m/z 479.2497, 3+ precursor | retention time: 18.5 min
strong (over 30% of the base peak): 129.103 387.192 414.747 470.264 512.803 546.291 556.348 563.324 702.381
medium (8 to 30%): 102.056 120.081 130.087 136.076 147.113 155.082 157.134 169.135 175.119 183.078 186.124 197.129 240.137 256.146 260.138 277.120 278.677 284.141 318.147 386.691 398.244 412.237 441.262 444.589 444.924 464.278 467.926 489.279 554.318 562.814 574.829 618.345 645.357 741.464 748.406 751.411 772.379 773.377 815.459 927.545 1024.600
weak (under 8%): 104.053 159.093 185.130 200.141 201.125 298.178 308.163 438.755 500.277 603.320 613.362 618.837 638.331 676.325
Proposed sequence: [Gln->pyro-Glu]-QAEFTKDMNLKK (very likely, 90%)
PTMs: cyclisation to pyroglutamate on the N-terminus; Formula: C63H102N16O20S; Calculated monoisotopic mass: 1434.7177 Da; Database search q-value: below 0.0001; Species: Acididesulfobacillus acetoxydans; Observed mass: 1434.727 Da
Explained peaks:
  102.056 Imm-E
  104.053 Imm-M
  120.081 Imm-F
  129.103 y1-H2O
  130.087 y1-NH3
  147.113 y1
  155.082 a2
  183.078 b2
  438.755 y7^2
  489.279 y8^2
  562.814 y9^2
  748.406 y6
Apparently also in the isolation window: NPVTPWGKPALGAK (3+, m/z 479.27): y6 556.348, y8 741.464, y9 927.545, y10 1024.600

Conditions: Organism of origin: Acididesulfobacillus acetoxydans. Sample details: strain: DSM 29876; material: cells; medium: anoxic basal medium with glycerol and yeast extract; time: mid-exponential phase; treatment: nitrate as electron acceptor (20 mM nitrate). The peptides come from proteins digested with trypsin. MS2 spectra: HCD, acquired on Orbitrap Exploris 480.